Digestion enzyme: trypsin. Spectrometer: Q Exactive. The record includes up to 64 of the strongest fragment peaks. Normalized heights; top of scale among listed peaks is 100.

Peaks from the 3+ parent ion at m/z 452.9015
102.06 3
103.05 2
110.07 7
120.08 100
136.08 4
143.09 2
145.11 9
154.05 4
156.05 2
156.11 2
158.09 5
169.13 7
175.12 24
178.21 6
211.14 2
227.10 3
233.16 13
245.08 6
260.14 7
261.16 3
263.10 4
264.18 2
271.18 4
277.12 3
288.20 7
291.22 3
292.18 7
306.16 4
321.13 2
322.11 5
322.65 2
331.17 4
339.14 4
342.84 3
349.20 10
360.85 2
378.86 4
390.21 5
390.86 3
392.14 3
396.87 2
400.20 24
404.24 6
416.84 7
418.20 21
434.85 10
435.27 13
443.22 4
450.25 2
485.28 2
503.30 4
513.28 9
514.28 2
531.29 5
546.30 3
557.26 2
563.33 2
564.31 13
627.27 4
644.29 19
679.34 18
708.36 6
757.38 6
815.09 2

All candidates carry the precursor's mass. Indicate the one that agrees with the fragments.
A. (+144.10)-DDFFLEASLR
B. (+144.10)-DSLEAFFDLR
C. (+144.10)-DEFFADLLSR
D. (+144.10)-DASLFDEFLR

D
How many b and y ions match? 3 for A, 3 for B, 2 for C and 9 for D.

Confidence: 0.99
Identified fragments: 102.06 imm E, 120.08 imm F, 145.11 intact tag, 158.09 y1-NH3, 175.12 y1, 233.16 int. LF-CO, 245.08 int. DE, 260.14 b1, 261.16 int. LF, 263.10 int. FD, 271.18 y2-NH3, 277.12 int. EF, 288.20 y2, 331.17 b2, 390.21 a3, 392.14 int. FDE, 400.20 b3-H2O, 418.20 b3, 435.27 y3, 503.30 a4, 513.28 b4-H2O, 531.29 b4, 546.30 y4-H2O, 564.31 y4, 679.34 y5